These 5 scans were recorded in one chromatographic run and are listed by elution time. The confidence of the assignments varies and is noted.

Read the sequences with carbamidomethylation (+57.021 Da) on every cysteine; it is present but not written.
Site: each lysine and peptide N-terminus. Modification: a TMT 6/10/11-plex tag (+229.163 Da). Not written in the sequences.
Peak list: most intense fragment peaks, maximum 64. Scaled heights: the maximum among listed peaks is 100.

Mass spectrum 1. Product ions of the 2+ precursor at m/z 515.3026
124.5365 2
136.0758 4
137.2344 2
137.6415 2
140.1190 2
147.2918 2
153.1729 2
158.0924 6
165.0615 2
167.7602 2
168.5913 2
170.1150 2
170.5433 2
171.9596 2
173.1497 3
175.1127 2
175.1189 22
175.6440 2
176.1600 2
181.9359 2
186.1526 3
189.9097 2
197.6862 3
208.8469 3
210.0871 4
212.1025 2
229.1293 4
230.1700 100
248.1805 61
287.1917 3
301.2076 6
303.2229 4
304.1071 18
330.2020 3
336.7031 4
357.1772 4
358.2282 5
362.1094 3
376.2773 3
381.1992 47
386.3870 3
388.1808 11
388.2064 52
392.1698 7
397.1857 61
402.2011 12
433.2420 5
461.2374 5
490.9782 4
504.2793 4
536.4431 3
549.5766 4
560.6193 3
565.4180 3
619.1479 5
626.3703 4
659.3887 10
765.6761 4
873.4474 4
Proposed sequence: unassigned

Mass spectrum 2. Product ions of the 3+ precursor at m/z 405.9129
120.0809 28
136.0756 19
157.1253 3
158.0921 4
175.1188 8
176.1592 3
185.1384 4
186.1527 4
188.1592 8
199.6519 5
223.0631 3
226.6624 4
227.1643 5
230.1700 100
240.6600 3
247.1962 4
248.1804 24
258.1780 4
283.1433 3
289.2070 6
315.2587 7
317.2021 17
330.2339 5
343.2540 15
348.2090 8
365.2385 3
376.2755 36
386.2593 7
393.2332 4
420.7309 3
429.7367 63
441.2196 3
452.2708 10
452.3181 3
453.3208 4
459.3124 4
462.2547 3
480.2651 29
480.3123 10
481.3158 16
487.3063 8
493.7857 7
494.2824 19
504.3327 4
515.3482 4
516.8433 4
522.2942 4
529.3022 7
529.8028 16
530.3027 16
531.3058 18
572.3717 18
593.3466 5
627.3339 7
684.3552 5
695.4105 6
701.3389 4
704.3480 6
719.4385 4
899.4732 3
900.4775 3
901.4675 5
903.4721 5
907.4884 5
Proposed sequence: no reliable match

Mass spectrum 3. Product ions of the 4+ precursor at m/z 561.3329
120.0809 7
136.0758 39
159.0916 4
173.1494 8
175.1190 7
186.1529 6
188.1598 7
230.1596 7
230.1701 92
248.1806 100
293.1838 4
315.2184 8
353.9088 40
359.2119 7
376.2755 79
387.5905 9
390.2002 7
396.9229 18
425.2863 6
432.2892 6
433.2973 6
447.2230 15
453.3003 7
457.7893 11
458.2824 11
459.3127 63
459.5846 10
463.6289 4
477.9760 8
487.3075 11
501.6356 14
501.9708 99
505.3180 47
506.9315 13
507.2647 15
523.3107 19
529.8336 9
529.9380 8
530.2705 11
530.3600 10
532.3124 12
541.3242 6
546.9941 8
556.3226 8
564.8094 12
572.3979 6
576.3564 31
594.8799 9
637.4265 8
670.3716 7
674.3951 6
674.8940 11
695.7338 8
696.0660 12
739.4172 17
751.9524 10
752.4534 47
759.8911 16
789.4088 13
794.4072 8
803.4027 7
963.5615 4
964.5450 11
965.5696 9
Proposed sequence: KKDELSDYAEK
Match probability: 90%
Mods: only the fixed ones
Protein match: Transcriptional regulator ATRX (ATRX, P46100)
Protein positions: 1056-1066
Stretches of unproven order: K1-D3, L5-S6
Assigned peaks: 136.0758 -> Y immonium | 230.1701 -> whole tag | 353.9088 -> b3+++ | 376.2755 -> y1 | 396.9229 -> b4+++ | 463.6289 -> b6+++ | 487.3075 -> y2-H2O | 501.9708 -> b7+++ | 505.3180 -> y2 | 530.3600 -> b3++ | 556.3226 -> b8+++ | 576.3564 -> y3 | 594.8799 -> b4++ | 739.4172 -> y4 | 752.4534 -> b7++

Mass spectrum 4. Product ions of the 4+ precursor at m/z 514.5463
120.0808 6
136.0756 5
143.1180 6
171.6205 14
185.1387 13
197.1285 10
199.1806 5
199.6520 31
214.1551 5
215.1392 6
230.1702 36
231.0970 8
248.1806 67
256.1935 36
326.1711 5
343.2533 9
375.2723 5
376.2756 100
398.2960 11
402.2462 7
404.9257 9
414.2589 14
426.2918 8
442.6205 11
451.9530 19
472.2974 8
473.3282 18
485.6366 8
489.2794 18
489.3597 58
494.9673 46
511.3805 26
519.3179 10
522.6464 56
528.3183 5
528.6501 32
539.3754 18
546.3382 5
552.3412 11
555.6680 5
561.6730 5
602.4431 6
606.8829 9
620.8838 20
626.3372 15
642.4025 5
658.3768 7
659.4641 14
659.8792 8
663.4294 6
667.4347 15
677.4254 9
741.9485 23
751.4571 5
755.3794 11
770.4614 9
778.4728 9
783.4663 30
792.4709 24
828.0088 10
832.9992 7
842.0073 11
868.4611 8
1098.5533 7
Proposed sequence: M(+15.99)LIQILTELEHSGIGR
Match probability: 35%
Assigned peaks: 230.1702 -> whole tag | 402.2462 -> y4 | 426.2918 -> b2-CH4SO | 489.2794 -> y5 | 539.3754 -> b3-CH4SO | 626.3372 -> y6 | 667.4347 -> b4-CH4SO | 755.3794 -> y7 | 868.4611 -> y8 | 1098.5533 -> y10

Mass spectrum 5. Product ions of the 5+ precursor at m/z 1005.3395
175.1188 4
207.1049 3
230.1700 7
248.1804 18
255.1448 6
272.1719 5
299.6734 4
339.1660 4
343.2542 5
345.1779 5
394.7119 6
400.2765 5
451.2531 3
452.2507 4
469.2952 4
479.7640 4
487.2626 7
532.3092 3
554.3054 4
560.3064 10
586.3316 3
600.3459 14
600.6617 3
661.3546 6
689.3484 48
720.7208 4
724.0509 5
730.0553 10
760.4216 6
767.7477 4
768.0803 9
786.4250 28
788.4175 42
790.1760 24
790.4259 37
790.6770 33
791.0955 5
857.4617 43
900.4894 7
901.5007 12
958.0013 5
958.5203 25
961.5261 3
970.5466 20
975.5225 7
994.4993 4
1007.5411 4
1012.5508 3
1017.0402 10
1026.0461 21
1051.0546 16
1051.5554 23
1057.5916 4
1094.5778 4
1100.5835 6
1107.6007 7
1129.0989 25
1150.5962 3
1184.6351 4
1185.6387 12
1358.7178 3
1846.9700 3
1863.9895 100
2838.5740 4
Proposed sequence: no reliable match

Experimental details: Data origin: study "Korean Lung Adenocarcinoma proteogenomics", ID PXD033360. The analysed material came from Homo sapiens. Conditions of this sample: material: lung tissue; clinical group: never-smoker lung adenocarcinoma without EGFR or ALK alteration; extract: tryptic peptides, high-pH reversed-phase fraction, global proteome; fraction: 22. Digestion: trypsin. The instrument in this experiment was Q Exactive; ions were fragmented by HCD.